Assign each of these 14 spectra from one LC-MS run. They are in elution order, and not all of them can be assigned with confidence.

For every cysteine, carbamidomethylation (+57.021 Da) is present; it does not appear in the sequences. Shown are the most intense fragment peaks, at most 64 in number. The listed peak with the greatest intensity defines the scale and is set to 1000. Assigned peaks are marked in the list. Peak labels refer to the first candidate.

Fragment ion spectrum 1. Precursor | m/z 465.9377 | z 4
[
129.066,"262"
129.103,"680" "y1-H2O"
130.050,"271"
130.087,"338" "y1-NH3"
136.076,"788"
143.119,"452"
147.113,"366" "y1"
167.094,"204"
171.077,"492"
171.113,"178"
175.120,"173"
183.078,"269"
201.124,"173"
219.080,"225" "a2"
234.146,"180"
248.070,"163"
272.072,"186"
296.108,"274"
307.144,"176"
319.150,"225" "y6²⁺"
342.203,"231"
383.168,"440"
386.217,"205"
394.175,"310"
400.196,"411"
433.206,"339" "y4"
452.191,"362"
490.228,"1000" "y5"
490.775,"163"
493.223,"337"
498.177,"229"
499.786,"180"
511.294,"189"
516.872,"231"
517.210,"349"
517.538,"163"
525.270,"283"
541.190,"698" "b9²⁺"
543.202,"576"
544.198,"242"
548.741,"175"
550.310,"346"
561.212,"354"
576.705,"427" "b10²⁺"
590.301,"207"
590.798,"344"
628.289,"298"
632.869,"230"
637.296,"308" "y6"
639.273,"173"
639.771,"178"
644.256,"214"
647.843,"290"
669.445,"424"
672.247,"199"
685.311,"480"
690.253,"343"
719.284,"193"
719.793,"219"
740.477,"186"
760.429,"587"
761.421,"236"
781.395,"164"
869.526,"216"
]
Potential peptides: {"DMDNDHHTDAAFGGNDK picked at isotope +1": 0.90}
Explained intensity: 23% | Bonds covered: 6 of 16 | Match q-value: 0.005

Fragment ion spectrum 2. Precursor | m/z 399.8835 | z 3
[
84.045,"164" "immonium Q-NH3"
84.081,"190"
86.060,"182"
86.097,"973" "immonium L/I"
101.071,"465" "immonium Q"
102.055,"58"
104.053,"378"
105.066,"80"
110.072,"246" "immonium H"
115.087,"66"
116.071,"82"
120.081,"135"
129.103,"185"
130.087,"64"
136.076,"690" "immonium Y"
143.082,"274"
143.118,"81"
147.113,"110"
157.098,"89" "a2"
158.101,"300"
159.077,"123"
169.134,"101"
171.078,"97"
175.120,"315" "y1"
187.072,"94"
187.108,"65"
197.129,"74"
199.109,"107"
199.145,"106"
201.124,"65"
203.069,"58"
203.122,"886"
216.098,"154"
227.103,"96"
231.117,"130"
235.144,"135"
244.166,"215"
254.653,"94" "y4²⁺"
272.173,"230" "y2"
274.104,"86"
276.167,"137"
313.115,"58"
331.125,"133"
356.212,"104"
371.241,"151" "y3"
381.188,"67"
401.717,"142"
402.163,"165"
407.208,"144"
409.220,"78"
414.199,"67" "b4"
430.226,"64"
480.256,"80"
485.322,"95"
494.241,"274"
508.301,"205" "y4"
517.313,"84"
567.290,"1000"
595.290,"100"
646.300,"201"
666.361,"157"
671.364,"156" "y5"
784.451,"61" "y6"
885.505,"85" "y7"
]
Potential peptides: {"PSQTLYHVPR": 0.95}
Explained intensity: 34% | Bonds covered: 7 of 9 | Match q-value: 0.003

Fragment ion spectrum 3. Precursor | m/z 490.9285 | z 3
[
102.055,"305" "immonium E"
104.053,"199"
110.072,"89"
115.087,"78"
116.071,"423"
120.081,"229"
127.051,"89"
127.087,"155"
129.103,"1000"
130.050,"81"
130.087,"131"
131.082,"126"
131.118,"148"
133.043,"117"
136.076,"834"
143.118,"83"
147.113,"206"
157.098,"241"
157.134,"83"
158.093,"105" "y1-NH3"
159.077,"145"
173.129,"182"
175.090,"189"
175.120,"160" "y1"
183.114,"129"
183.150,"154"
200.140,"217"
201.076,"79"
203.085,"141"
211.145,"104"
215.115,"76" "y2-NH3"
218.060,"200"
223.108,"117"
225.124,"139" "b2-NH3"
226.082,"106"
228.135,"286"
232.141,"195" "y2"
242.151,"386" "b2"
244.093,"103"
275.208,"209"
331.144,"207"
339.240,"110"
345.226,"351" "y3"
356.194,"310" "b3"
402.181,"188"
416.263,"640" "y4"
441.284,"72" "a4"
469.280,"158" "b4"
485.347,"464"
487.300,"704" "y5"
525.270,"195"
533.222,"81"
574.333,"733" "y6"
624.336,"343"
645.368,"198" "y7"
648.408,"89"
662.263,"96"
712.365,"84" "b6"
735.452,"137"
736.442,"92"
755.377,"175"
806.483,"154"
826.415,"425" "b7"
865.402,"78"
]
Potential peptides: {"LQNINENASAALGR": 0.99}
Explained intensity: 36% | Bonds covered: 11 of 13 | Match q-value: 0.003

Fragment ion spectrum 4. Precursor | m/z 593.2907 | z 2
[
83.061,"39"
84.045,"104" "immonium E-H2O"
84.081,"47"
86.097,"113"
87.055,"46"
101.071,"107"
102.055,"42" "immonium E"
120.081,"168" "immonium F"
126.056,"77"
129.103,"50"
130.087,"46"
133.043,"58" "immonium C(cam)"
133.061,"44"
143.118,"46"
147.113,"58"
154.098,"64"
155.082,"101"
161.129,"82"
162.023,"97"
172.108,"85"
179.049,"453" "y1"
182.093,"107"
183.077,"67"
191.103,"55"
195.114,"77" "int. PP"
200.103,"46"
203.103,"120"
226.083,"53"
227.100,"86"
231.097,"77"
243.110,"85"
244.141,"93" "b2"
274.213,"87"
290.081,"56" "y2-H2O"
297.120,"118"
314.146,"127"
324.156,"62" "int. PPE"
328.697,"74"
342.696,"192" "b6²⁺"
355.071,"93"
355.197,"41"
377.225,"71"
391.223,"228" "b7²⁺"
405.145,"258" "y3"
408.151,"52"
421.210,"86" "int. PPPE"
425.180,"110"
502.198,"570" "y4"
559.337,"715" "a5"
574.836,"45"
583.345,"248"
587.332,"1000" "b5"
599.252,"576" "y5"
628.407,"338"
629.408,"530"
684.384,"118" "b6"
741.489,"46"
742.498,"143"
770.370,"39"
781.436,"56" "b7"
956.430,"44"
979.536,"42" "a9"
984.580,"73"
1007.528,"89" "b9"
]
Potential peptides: {"SRFPVPPPEC": 0.99}
Explained intensity: 55% | Bonds covered: 5 of 9 | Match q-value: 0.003

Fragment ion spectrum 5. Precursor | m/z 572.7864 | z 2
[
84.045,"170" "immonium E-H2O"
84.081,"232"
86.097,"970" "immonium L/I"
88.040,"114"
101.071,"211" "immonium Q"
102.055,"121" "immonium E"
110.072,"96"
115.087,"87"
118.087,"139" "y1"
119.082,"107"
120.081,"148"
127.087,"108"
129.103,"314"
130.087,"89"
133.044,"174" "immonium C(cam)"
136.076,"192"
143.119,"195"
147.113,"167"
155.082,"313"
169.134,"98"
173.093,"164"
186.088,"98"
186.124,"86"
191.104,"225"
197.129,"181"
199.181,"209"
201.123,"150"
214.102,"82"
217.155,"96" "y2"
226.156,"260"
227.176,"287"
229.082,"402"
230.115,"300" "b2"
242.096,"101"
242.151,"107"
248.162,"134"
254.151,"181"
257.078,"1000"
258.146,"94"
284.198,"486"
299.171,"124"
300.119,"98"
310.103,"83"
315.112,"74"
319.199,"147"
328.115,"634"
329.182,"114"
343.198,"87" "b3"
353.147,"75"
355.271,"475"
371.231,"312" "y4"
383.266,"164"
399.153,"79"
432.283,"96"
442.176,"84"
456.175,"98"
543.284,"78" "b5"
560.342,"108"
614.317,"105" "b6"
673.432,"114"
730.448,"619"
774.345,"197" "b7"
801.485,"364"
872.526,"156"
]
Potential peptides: {"TQLEAACPGVV": 0.90}
Explained intensity: 22% | Bonds covered: 7 of 10 | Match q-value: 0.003

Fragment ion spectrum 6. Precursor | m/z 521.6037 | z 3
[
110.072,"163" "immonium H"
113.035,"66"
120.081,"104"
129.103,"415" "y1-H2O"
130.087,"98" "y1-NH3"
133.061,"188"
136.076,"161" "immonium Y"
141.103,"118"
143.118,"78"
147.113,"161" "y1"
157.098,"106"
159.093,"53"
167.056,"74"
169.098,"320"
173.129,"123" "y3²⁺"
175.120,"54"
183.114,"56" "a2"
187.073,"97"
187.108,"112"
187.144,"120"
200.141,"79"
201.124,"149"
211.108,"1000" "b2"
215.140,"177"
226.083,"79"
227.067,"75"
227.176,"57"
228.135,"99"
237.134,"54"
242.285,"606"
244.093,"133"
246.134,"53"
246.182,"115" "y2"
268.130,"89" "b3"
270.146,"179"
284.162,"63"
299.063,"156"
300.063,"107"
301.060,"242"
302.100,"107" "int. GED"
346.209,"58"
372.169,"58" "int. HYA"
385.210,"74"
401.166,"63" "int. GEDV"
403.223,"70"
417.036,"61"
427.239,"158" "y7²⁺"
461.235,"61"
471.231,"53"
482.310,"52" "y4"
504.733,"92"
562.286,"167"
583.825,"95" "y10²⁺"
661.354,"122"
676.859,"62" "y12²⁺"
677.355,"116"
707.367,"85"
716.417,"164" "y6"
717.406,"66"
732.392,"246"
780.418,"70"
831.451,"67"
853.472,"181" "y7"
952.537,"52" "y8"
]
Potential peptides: {"LN(-17.03)GEDVVHYAHVVK": 0.70, "none of these": 0.30}

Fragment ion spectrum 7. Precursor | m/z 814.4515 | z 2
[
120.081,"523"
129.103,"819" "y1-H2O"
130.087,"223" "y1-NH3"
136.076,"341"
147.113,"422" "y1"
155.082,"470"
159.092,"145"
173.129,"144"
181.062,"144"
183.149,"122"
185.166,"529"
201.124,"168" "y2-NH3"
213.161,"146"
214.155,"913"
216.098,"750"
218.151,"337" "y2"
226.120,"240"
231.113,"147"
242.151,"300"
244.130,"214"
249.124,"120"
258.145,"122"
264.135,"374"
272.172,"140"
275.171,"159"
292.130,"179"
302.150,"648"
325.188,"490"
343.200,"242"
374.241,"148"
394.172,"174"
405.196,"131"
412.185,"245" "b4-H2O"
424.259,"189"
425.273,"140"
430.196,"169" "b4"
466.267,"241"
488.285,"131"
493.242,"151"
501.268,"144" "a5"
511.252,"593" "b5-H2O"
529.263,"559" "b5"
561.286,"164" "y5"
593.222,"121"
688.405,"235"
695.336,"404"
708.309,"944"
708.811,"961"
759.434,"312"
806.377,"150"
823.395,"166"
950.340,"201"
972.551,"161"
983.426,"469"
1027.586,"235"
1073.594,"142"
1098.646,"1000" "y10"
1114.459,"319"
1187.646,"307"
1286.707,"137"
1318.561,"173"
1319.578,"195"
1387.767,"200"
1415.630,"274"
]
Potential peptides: {"EGDKVPLTLIVEDAK picked at isotope +1": 0.90}
Explained intensity: 24% | Bonds covered: 5 of 14 | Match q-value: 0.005

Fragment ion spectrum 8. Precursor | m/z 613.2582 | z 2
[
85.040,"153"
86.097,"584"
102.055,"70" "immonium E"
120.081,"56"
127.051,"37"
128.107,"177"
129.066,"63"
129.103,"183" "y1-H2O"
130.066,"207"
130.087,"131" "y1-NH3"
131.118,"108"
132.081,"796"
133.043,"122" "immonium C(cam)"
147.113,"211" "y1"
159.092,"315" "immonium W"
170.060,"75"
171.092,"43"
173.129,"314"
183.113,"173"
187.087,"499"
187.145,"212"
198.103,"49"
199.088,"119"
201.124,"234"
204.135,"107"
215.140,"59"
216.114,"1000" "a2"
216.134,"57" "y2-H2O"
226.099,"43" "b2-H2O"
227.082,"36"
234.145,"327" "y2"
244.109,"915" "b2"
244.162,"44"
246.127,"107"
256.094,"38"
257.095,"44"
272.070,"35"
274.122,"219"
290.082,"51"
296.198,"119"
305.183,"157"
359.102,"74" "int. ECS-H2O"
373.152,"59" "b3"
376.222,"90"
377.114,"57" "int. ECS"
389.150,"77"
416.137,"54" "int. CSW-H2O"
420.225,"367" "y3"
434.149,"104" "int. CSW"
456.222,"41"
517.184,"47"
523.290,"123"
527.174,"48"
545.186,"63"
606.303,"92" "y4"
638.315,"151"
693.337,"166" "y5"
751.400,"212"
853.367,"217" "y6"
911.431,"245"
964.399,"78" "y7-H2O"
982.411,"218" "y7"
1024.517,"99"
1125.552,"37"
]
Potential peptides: {"GWECSWWSK": 0.99}
Explained intensity: 44% | Bonds covered: 7 of 8 | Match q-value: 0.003

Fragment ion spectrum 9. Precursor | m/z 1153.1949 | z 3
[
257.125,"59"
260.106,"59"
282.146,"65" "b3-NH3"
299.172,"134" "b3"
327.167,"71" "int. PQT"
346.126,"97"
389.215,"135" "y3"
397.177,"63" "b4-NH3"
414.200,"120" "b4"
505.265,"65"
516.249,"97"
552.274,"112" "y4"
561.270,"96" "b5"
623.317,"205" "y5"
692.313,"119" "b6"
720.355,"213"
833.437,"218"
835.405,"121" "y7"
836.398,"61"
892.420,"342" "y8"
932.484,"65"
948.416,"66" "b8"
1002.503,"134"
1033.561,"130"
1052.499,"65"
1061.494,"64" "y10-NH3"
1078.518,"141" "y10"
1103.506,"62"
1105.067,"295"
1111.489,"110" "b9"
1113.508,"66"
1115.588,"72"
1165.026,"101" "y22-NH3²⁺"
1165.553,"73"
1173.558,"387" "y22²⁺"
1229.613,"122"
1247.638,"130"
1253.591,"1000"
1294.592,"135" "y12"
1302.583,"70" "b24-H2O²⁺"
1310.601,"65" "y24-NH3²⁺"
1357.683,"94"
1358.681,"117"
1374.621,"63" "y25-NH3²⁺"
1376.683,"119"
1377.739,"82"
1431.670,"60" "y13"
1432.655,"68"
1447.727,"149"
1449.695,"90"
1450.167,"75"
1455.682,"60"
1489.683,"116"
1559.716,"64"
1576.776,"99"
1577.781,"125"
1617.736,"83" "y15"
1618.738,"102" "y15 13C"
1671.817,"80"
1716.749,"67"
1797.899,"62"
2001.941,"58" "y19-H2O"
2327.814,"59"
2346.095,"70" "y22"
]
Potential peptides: {"NLADFMQQYPQTTTTVEGHTDSVGPDAYNQK picked at isotope +1": 0.99}
Explained intensity: 41% | Bonds covered: 15 of 30 | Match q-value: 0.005

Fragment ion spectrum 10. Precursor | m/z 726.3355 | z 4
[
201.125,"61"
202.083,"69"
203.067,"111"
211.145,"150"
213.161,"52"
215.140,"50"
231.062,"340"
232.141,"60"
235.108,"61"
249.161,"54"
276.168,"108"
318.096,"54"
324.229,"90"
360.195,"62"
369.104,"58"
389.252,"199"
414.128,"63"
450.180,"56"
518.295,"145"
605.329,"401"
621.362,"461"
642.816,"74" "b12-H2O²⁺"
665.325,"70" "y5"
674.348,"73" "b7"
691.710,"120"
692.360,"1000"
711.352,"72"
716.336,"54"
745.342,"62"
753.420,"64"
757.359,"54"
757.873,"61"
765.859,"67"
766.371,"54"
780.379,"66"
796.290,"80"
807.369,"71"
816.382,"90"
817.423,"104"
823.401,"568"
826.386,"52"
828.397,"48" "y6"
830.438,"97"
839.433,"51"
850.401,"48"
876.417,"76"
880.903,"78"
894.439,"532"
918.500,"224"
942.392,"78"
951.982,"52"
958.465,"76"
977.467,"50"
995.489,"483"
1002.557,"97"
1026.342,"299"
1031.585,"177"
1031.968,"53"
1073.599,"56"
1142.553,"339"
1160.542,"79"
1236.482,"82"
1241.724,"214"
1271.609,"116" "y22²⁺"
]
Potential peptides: {"GSTDSILDDLERAVDDGVN(+0.98)TYKAMCR": 0.30, "GSTDSILDDLERAVDDGVNTYKAMCR picked at isotope +1": 0.15, "none of these": 0.55}

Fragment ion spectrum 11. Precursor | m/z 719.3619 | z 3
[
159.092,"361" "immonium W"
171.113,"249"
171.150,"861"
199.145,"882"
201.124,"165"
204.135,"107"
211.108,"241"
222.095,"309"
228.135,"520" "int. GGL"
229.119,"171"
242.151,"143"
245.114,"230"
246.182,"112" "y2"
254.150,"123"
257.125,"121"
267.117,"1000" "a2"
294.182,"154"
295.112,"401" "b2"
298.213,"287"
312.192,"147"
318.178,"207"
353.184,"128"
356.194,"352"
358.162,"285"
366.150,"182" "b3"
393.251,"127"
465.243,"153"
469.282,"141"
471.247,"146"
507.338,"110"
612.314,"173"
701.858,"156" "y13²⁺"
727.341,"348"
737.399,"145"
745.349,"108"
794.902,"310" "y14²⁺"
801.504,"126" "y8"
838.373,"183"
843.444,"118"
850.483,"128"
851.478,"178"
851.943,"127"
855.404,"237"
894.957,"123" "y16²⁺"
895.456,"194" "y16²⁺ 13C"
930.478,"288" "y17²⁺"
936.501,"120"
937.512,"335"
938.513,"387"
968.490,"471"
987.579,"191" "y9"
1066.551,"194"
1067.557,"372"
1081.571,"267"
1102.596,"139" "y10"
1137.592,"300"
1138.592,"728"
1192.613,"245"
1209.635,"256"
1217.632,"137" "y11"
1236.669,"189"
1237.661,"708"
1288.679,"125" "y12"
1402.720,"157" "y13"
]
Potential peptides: {"MYASLWNADDWATRGGLVK picked at isotope +2": 0.90}
Explained intensity: 27% | Bonds covered: 10 of 18

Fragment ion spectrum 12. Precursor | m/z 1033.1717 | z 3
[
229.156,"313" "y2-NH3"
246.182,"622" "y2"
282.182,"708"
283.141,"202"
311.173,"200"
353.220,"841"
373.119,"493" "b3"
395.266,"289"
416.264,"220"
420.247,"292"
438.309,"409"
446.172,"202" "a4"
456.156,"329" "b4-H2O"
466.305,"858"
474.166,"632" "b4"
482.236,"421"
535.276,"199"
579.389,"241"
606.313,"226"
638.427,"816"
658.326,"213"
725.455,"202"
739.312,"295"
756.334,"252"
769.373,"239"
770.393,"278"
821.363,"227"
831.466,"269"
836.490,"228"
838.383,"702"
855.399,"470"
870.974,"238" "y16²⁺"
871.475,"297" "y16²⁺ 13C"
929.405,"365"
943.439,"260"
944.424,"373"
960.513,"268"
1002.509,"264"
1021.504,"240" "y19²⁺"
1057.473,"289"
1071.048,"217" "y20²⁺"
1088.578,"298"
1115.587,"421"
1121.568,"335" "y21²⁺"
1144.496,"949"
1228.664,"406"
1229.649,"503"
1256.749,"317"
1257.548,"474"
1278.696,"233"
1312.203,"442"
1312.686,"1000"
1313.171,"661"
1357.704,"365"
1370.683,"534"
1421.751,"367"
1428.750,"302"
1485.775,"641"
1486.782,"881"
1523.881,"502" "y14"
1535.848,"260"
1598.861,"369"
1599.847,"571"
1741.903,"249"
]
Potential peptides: {"CPDTPANVTVDADGCPAVAEVVRVELDVK picked at isotope +1": 0.80, "CPDTPAN(+0.98)VTVDADGCPAVAEVVRVELDVK": 0.10}

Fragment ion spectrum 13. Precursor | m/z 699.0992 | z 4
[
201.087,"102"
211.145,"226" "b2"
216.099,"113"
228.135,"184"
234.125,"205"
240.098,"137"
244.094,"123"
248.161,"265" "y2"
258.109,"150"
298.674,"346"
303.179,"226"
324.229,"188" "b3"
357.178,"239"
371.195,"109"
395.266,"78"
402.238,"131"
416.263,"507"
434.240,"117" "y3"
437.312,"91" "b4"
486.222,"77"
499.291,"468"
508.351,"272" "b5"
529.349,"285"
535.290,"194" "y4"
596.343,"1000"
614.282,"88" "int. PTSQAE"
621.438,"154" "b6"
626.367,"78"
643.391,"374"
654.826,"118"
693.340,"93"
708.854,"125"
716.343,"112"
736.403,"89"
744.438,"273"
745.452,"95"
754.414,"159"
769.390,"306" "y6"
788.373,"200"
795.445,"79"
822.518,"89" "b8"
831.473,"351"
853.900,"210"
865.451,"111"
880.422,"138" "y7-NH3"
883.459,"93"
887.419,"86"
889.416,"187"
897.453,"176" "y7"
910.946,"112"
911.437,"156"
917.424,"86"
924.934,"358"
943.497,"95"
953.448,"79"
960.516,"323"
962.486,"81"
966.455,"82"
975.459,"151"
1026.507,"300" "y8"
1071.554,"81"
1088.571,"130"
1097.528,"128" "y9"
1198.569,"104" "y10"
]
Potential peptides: {"PLILALSNPTSQAECTAEQAYTWTK": 0.99}
Explained intensity: 24% | Bonds covered: 14 of 24 | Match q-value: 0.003

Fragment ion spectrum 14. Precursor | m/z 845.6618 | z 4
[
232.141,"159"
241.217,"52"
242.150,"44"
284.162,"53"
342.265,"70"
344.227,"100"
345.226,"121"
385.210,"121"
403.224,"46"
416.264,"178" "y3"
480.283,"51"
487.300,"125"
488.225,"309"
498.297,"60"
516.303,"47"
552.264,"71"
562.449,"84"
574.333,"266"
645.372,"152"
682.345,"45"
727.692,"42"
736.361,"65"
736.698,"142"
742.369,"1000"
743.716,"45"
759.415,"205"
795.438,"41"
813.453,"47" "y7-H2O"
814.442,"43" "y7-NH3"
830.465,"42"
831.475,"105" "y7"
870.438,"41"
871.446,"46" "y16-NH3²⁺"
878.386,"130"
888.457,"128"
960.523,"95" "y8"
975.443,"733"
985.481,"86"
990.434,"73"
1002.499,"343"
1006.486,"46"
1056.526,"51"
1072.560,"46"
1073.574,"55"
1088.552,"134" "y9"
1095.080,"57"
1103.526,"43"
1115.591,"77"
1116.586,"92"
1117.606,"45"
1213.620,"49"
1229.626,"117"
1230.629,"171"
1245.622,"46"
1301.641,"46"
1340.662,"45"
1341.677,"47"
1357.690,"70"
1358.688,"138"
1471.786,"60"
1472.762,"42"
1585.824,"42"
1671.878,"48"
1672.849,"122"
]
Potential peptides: {"GQTM(+15.99)AIKNAN(+0.98)DGMSLAQTAEGALQESTNILQR picked at isotope +1": 0.15, "GQTM(+15.99)AIKN(+0.98)ANDGMSLAQTAEGALQESTNILQR picked at isotope +1": 0.15, "GQ(+0.98)TM(+15.99)AIKNANDGMSLAQTAEGALQESTNILQR picked at isotope +1": 0.10, "GQTM(+15.99)AIKNANDGMSLAQTAEGALQESTNILQR picked at isotope +2": 0.05, "none of these": 0.55}

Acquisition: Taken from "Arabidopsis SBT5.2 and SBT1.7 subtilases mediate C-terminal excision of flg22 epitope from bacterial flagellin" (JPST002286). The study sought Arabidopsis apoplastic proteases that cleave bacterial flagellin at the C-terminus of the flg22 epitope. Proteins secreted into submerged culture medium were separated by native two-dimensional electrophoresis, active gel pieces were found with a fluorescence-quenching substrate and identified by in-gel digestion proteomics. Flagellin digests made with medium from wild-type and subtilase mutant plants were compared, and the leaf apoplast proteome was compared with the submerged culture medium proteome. Peptides were produced with trypsin as the protease. Instrument: Q Exactive; fragmentation: HCD.